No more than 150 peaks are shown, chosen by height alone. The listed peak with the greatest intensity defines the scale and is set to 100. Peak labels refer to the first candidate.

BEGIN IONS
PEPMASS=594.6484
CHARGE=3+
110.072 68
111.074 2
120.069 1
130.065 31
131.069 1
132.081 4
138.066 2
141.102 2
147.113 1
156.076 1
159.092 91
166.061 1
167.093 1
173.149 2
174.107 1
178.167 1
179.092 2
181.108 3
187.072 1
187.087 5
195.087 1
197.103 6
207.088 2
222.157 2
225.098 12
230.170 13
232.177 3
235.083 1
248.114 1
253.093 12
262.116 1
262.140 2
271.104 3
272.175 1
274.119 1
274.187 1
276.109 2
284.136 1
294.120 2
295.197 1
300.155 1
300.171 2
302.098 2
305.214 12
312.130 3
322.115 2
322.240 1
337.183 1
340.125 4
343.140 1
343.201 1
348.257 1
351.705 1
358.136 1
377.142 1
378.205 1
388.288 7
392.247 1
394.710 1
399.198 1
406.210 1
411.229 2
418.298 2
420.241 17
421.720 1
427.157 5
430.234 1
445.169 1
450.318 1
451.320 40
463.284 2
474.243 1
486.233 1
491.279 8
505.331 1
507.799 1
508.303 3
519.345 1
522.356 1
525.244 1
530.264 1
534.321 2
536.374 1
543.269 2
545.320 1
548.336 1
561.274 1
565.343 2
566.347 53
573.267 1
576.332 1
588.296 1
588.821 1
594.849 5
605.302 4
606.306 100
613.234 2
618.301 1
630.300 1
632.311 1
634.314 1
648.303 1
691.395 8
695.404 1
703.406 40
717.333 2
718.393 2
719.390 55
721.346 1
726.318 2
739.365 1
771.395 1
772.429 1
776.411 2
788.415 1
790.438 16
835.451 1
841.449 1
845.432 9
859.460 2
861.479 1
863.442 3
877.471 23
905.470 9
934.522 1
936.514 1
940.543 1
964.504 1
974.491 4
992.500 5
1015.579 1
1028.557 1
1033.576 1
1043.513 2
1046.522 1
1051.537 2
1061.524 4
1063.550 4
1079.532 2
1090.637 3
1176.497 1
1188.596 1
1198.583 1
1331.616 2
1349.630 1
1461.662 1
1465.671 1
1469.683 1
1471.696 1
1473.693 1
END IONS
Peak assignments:
  606.306 b3+
  159.092 imm W
  110.072 imm H
  719.390 b4+
  566.347 y2+
  703.406 y3+
  451.320 y1+
  877.471 y5+
  420.241 b1+
  790.438 y4+
  225.098 int SH
  253.093 int HD
  305.214 tag ion
  905.470 b5+
  491.279 b2+
  691.395 a4+
  197.103 int SH-CO
  992.500 b6+
  427.157 int SSHD
  1061.524 b7-H2O+
  974.491 b6-H2O+
  340.125 int SHD
  1063.550 y6+
  312.130 int SSH
  1331.616 b9+
  111.074 imm H iso1
  1079.532 b7+
  322.115 int SHD-H2O
  859.460 y5-H2O+
  207.088 int SH-H2O
  294.120 int SSH-H2O
  300.171 int LW
  463.284 a2+
  1051.537 a7+
  1046.522 y6-NH3+
  430.234 y5-H2O++
  272.175 int LW-CO
  772.429 y4-H2O+
  588.821 y7++
  548.336 y2-H2O+
  964.504 a6+
  486.233 int ADLW
  343.201 y3-H2O++
  392.247 a1+
  187.072 int AD
  274.119 int WS
  588.296 b3-H2O+
  1198.583 b8-H2O+
  300.155 int ADL
Candidate sequences:
#1 (+304.21)-DADLWSSHDK(+304.21) - very high, 99%
Modified residues: a TMTpro tag on the N-terminus and a TMTpro tag on K10
Elemental formula: C66[13C]14H122N16[15N]4O25
Calculated monoisotopic mass: 1780.9241 Da
Error: -0.4 ppm
Matched intensity: 76%
Cleavages seen: 9 of 9
Protein match: Serine hydroxymethyltransferase, cytosolic (SHMT1, P34896)
Species: Homo sapiens
Measured neutral mass: 1780.923 Da
Order not fixed by the main ion series: none

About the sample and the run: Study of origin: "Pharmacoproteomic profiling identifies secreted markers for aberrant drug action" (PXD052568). Sampled organism(s): Homo sapiens. Recorded for this sample: strain: HepaRG. Proteolysis was carried out with trypsin.